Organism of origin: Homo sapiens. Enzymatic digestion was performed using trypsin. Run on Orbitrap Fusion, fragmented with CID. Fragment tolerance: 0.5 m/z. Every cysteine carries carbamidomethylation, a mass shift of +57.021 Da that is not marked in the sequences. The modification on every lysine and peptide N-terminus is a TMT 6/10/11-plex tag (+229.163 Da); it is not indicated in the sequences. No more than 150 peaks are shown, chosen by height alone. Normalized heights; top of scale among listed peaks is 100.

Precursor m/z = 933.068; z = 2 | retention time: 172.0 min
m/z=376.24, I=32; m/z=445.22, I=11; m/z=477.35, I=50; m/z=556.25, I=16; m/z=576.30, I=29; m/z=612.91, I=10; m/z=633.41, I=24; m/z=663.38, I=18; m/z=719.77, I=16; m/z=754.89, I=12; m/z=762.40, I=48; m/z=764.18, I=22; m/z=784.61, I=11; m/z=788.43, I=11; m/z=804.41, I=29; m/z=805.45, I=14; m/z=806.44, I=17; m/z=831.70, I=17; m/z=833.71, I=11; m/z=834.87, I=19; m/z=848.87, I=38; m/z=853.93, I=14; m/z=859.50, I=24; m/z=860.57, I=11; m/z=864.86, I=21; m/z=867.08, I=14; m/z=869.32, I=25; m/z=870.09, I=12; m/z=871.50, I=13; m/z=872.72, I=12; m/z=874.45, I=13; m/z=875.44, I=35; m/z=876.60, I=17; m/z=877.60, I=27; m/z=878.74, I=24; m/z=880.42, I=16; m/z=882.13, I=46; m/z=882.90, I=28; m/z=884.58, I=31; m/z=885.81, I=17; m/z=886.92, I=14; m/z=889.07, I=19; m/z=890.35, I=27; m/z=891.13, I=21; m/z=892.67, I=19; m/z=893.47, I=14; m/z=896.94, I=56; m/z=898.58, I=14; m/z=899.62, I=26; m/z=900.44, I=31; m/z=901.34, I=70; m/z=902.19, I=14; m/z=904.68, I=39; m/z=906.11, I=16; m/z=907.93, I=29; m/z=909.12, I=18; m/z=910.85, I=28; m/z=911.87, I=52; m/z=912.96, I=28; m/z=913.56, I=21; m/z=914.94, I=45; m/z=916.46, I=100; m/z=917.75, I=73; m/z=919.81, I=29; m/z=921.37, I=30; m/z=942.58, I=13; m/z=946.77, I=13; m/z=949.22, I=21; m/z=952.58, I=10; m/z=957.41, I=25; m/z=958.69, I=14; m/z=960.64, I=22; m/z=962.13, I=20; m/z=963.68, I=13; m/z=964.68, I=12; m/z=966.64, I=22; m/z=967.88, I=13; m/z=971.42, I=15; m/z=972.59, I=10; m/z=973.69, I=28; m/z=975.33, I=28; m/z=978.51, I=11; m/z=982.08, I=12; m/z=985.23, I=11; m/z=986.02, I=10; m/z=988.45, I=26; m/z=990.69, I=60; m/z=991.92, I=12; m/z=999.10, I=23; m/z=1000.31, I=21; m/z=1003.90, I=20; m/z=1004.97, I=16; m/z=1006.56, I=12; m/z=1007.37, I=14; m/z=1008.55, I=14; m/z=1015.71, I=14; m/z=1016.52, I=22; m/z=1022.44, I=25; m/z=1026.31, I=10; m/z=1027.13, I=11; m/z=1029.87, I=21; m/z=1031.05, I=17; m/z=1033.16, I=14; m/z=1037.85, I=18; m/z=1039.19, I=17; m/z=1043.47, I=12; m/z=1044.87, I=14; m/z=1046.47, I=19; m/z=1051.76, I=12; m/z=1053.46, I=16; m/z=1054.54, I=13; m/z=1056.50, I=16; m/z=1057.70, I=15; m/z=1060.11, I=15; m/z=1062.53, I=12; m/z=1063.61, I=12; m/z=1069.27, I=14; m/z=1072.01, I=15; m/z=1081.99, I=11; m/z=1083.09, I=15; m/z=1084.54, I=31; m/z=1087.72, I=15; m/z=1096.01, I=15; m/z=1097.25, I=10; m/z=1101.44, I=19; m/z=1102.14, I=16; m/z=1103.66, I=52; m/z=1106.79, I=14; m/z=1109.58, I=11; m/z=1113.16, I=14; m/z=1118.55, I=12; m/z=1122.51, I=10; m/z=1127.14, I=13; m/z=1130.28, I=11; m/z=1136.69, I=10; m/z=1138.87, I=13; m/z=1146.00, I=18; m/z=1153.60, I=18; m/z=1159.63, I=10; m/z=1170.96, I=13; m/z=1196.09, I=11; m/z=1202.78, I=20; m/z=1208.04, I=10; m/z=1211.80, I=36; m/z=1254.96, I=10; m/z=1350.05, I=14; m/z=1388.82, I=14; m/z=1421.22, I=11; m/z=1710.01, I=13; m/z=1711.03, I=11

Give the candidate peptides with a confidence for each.
- SQAFTLLLWVTK: 0.99

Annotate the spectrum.
990.69 b7, 1103.66 b8, 477.35 y2, 762.40 y4, 875.44 y5, 376.24 y1, 576.30 y3, 877.60 b6, 988.45 y6, 859.50 b6-H2O, 1202.78 y8, 663.38 b4, 876.60 y5 iso1, 1388.82 b10, 445.22 b2, 860.57 b6-H2O iso1

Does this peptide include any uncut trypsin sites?
None present.